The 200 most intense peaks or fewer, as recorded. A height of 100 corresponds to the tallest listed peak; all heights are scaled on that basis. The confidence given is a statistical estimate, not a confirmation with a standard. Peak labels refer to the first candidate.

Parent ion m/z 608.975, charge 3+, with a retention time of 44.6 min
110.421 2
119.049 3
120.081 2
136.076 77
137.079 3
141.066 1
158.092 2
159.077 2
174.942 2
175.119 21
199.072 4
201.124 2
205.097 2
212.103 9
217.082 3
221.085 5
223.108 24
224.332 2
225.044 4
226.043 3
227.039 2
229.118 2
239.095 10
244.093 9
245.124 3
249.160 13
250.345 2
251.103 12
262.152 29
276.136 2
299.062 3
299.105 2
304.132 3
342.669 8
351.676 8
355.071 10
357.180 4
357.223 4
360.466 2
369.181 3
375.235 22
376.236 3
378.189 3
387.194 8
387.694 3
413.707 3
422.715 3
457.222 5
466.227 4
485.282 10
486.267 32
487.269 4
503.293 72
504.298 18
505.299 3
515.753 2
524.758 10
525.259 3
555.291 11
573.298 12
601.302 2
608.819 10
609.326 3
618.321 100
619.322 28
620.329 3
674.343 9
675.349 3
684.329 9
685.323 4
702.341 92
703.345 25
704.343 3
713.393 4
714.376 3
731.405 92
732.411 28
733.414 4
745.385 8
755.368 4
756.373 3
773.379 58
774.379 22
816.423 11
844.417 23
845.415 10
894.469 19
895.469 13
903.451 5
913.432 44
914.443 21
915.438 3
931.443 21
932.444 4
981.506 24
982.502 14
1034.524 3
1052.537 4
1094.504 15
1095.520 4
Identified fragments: y1 +R (175.119); y2 +S (262.152); y3 +I (375.235); y4 +Q (503.293); y5 +D (618.321); y6 +L (731.405); y7 +Y (894.469); y8 +S (981.506); y9 +A (1052.537); b3 +RTV (357.223); b4 +E (486.267); b5 +S (573.298); b6 +E (702.341); b6 2+ (351.676); b7 +A (773.379); b7 2+ (387.194); b8 +A (844.417); b8 2+ (422.715); b9 +S (931.443); b9 2+ (466.227); b10 +Y (1094.504); y1-NH3 (158.092); y2-NH3 (245.124); y4-H2O (485.282); y6-H2O (713.393); y6-NH3 (714.376); y9-H2O (1034.524); b5-H2O (555.291); b6-H2O (684.329); b6-H2O 2+ (342.669); b7-H2O (755.368); b7-H2O 2+ (378.189); b8-H2O 2+ (413.707); b9-H2O (913.432); b9-H2O 2+ (457.222); a6 (674.343); a7 (745.385); a8 (816.423); a9 (903.451); AS-H2O internal (141.066); AS internal (159.077); ES-H2O internal (199.072); TV internal (201.124); ES internal (217.082); SY-CO internal (223.108); VE internal (229.118); DQ internal (244.093); SY internal (251.103); LDQ internal (357.180); imm Y (136.076); imm Y isotope (137.079); y3 isotope (376.236); b7 2+ isotope (387.694); b4 isotope (487.269); y4 isotope (504.298); y4 2nd isotope (505.299); y5 isotope (619.322); y5 2nd isotope (620.329); a6 isotope (675.349); b6 isotope (703.345); b6 2nd isotope (704.343); y6 isotope (732.411); y6 2nd isotope (733.414); b7-H2O isotope (756.373); b7 isotope (774.379); b8 isotope (845.415); y7 isotope (895.469); b9-H2O isotope (914.443); b9 isotope (932.444); y8 isotope (982.502)
Best hit: RTVESEAASYLDQISR
Match confidence: 99%
Alternative assignments: n/a
Modifications: none
Molecular formula: C76H125N23O29
Explained intensity: 90%
Source protein: Proteasome activator complex subunit 3 (PSME3, P61289)
Observed mass: 1823.903 Da

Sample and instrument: The sample is from Homo sapiens. MS2 fragmentation method: HCD.